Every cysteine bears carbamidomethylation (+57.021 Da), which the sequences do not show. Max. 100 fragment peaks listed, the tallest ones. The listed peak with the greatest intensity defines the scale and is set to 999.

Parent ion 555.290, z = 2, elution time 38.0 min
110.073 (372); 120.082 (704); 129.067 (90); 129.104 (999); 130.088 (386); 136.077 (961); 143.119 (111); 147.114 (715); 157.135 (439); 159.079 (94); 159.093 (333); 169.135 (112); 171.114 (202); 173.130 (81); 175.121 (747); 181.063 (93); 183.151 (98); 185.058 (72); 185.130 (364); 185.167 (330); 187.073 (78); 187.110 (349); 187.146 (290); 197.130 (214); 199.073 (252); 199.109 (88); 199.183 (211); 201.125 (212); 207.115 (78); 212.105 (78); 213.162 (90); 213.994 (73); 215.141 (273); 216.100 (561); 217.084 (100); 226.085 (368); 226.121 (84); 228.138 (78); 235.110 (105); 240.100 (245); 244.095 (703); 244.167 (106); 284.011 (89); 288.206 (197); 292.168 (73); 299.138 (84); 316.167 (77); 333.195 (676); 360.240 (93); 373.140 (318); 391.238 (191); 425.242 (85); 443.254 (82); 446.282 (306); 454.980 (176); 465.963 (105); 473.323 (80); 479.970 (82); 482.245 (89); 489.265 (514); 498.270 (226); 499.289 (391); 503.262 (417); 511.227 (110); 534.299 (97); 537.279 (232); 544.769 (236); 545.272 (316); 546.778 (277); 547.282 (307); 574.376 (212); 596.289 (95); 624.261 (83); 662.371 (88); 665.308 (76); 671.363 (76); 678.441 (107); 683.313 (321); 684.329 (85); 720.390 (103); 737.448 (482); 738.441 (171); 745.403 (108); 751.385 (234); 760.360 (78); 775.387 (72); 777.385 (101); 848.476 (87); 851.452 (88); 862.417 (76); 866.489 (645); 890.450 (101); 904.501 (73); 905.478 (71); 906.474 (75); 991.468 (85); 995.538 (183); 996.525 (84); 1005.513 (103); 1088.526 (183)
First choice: NEEYKIWK (confidence 0.99)
Mods: none | Elemental formula: C52H76N12O15 | Calculated mass: 1108.5553 Da | Cleavages seen: 7 of 7
What each peak is: 147.114 y1 +K, 333.195 y2 +W, 446.282 y3 +I, 574.376 y4 +K, 737.448 y5 +Y, 866.489 y6 +E, 995.538 y7 +E, 498.270 y7²⁺, 244.095 b2 +NE, 373.140 b3 +E, 777.385 b6 +YKI, 482.245 b7²⁺ +W, 129.104 y1-H2O, 130.088 y1-NH3, 316.167 y2-NH3, 848.476 y6-H2O, 489.265 y7-H2O²⁺, 226.085 b2-H2O, 760.360 b6-NH3, 216.100 a2, 546.778 parent-NH3²⁺, 534.299 int EYKI, 136.077 imm. Y, 159.093 imm. W, 547.282 parent-NH3²⁺ M+1

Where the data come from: Species of origin: Homo sapiens. The data were collected using HCD fragmentation.